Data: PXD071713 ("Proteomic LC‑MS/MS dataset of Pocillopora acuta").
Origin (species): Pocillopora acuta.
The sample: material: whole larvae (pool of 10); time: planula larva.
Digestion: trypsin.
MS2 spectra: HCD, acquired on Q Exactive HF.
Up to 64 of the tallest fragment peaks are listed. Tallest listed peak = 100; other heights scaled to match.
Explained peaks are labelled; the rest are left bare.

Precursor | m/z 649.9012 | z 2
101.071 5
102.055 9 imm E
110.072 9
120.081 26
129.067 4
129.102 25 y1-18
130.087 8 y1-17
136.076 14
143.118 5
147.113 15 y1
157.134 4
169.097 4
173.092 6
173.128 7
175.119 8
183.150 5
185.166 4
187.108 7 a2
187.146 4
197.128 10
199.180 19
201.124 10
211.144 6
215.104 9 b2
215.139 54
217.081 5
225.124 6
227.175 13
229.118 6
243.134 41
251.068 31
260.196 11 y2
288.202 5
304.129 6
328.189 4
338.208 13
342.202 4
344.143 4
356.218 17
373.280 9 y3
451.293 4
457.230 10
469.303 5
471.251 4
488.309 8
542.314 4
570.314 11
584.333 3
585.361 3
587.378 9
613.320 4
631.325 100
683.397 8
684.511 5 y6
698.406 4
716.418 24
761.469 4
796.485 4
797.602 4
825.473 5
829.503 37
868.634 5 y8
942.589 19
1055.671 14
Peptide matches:
#1 VDSEAIVVLLLK | 0.90
Modified residues: none | Chemical formula: C60H107N13O18 | Calculated monoisotopic mass: 1297.7857 Da | Explained intensity: 14% | Bond coverage: 6 of 11 | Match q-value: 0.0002 | Measured neutral mass: 1297.788 Da
Probable co-eluting peptide: EILLLEVDLIK/2 at m/z 649.40, with 243.13 b2, 356.22 b3, 469.30 b4, 488.31 y4, 587.38 y5, 716.42 y6, 829.50 y7, 942.59 y8, 1055.67 y9